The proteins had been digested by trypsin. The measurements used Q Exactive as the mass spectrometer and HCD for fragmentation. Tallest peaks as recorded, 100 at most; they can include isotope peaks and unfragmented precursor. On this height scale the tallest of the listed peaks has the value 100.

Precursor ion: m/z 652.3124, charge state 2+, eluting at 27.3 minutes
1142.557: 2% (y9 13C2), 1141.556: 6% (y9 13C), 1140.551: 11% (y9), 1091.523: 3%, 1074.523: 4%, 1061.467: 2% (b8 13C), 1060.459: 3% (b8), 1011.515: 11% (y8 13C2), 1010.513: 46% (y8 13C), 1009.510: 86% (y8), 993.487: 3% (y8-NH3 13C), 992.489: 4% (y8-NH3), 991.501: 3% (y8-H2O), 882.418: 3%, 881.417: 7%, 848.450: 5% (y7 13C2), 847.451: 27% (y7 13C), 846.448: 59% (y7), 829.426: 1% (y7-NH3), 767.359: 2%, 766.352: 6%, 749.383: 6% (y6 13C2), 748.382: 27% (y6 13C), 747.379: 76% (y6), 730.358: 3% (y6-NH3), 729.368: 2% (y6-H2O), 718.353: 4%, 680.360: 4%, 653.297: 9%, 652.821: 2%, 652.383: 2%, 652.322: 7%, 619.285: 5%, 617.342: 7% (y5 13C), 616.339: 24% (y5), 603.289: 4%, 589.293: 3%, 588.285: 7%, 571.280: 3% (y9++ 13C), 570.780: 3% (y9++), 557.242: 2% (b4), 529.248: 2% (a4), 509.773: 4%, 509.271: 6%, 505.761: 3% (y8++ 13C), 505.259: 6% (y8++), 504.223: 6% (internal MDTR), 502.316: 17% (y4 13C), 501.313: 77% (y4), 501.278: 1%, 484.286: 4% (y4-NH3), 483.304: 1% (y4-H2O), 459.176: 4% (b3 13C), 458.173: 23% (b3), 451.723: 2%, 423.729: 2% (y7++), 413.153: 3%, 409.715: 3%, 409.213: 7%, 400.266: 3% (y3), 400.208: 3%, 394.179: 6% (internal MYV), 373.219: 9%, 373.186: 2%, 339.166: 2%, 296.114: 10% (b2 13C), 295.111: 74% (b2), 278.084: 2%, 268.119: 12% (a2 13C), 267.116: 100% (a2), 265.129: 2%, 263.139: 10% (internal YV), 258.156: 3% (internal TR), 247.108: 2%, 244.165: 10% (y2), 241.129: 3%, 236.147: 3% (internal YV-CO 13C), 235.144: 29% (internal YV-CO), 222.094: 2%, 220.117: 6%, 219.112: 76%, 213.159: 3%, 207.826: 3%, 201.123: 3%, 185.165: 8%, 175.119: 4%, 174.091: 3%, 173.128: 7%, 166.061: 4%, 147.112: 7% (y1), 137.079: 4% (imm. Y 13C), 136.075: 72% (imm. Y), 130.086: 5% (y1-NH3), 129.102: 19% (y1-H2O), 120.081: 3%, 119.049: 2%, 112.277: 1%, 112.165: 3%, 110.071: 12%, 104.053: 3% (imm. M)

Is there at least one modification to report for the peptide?
No modifications to list.

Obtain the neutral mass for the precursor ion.
Using (m/z − 1.00728) × 2, the mass is 1302.610 Da.

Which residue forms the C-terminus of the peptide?
K = lysine.

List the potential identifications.
YMYVMDTRPK
Posterior probability: 99%

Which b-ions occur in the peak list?
b2, b3, b4 and b8.